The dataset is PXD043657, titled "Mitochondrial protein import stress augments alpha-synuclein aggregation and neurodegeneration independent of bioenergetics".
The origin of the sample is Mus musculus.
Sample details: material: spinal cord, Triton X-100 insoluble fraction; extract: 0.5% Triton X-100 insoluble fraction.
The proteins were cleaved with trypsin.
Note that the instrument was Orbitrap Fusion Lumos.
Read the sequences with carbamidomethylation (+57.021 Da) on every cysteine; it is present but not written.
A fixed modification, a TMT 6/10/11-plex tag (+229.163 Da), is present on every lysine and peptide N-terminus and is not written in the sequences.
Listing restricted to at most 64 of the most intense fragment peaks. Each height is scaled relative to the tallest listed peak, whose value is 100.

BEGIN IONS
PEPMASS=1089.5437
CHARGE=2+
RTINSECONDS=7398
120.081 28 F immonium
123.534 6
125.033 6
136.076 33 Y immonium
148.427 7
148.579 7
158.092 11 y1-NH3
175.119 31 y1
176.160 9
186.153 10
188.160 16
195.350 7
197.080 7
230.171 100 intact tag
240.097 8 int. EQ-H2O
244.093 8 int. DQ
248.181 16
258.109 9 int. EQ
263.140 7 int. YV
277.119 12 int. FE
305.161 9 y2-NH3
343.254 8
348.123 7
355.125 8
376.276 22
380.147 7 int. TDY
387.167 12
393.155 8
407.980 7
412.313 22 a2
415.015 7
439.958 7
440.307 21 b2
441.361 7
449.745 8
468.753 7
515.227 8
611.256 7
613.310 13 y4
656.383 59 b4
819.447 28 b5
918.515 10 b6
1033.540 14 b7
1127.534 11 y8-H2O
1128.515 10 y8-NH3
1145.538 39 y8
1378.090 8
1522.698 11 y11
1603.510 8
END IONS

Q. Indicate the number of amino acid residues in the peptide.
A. 15 residues long.

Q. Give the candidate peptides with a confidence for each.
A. PITDYVDQQFEQYFR
Match confidence: secure, 99%

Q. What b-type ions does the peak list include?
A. b2, b4, b5, b6 and b7.

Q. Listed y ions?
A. y1, y4, y8 and y11.

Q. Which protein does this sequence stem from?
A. Septin-5 (Septin5, Q9Z2Q6), residues 124 to 138; number of other genes with the same peptide: 1.